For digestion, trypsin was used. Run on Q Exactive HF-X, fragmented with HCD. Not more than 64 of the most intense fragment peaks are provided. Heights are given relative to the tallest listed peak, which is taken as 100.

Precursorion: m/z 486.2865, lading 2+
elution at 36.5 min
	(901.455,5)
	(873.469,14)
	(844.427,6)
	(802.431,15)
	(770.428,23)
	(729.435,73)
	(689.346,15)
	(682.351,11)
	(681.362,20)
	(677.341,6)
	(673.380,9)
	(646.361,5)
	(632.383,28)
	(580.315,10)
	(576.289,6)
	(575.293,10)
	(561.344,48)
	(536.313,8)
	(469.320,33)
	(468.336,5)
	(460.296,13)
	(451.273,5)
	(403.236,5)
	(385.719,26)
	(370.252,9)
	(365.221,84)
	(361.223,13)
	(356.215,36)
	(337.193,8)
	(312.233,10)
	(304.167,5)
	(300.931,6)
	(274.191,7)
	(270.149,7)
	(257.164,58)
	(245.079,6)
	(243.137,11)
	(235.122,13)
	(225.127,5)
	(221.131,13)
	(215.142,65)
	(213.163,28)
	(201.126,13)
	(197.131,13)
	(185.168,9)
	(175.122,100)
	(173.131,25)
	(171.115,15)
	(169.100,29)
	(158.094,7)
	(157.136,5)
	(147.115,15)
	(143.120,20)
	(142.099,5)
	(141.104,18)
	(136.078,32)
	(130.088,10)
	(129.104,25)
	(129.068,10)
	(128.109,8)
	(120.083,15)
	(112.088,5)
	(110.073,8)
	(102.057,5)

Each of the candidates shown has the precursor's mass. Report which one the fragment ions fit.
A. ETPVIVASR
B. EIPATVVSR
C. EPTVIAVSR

Selected: B, EIPATVVSR.

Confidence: almost certain, 98%
Identified fragments: [(102.057, "a1+"), (112.088, "Imm-R-NH3"), (141.104, "int(PA-CO)"), (158.094, "y1-NH3+"), (169.100, "int(PA)"), (173.131, "int(TV-CO)"), (175.122, "y1+"), (201.126, "int(TV)"), (215.142, "a2+"), (225.127, "b2-H2O+"), (243.137, "b2+"), (270.149, "int(PAT)"), (356.215, "y7-H2O++"), (361.223, "y3+"), (365.221, "y7++"), (460.296, "y4+"), (561.344, "y5+"), (632.383, "y6+"), (729.435, "y7+")]
Likely interfering peptide: AGYTEIYR [z=2] - b2+ 129.068, y3+ 451.273, y4+ 580.315, y5+ 681.362, y6+ 844.427, y7+ 901.455